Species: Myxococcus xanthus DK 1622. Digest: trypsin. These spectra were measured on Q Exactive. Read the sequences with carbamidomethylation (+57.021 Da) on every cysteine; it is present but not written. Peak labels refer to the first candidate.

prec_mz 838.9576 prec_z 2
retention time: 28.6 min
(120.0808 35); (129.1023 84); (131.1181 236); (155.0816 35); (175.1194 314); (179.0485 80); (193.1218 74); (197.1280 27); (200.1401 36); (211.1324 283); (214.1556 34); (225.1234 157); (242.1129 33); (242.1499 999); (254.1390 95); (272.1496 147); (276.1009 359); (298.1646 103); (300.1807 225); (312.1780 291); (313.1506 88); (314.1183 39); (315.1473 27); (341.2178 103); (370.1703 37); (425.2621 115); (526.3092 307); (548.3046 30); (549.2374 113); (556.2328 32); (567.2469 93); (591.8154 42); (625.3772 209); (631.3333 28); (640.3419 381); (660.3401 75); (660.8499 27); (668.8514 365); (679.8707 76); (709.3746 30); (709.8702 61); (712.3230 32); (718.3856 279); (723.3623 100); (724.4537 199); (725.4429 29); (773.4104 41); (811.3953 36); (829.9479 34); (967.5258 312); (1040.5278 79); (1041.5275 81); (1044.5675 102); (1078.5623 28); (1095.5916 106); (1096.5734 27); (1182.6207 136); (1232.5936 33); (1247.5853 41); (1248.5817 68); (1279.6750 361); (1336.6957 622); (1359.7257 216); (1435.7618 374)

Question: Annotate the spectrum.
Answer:
* 155.0816 = internal-GP
* 175.1194 = y1+
* 214.1556 = a2+
* 225.1234 = b2-NH3+
* 242.1129 = internal-GPS
* 242.1499 = b2+
* 312.1780 = y2+
* 313.1506 = internal-PSQ
* 341.2178 = b3+
* 370.1703 = internal-GPSQ
* 425.2621 = y3+
* 526.3092 = y4+
* 548.3046 = y9++
* 556.2328 = internal-PSQQD
* 591.8154 = y10++
* 625.3772 = y5+
* 631.3333 = y11-H2O++
* 640.3419 = y11++
* 660.3401 = y12-NH3++
* 668.8514 = y12++
* 709.3746 = y13-H2O++
* 709.8702 = y13-NH3++
* 718.3856 = y13++
* 773.4104 = y14-H2O++
* 829.9479 = p-H2O++
* 967.5258 = y8+
* 1078.5623 = y9-NH3+
* 1095.5916 = y9+
* 1182.6207 = y10+
* 1279.6750 = y11+
* 1336.6957 = y12+
* 1435.7618 = y13+

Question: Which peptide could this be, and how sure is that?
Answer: LQVGPSQQDVVTLHR
Certainty: near certain, 99%
Next best: -

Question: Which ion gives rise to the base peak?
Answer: Peak m/z 242.1499 -> b2+: the first 2 residues (LQ), charge 1+.

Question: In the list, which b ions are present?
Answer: b2 and b3.